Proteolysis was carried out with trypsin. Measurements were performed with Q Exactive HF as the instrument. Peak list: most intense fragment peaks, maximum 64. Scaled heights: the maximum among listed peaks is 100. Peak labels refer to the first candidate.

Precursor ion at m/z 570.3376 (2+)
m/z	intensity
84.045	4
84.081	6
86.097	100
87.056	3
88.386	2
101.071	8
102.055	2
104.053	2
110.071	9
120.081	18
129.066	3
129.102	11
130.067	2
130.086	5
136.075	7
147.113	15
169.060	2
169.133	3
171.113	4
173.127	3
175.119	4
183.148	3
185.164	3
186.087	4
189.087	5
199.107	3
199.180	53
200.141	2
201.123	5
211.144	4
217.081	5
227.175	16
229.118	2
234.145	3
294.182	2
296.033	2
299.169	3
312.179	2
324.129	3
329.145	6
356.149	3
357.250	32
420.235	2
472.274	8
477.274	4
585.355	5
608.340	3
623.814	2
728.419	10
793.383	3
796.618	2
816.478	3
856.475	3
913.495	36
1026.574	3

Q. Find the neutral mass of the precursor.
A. It is 1138.661 Da, since (m/z − 1.00728) × 2 gives that value.

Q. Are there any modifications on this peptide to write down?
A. Yes. Present: methylation on E5.

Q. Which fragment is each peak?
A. 147.113 [y1], 357.250 [y3], 472.274 [y4], 585.355 [y5], 728.419 [y6], 856.475 [y7], 913.495 [y8], 1026.574 [y9], 227.175 [b2], 129.102 [y1-H2O], 130.086 [y1-NH3], 420.235 [y7-NH3++], 199.180 [a2], 171.113 [LG internal], 183.148 [PL-CO internal], 186.087 [GQ internal], 201.123 [ID-CO internal], 211.144 [PL internal], 229.118 [ID internal], 299.169 [LGQ internal], 329.145 [GQE(me) internal], 84.045 [Imm-Q-NH3], 84.081 [Imm-K-NH3], 86.097 [Imm-L/I], 101.071 [Imm-Q]

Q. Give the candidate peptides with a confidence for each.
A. LLGQE(me)IDPLK
Chance of being right: 0.90

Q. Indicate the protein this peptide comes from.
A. Kynurenine aminotransferase 1 (KYAT1, A0AAA9TKC4), residues 98 to 107; number of other genes with the same peptide: 1.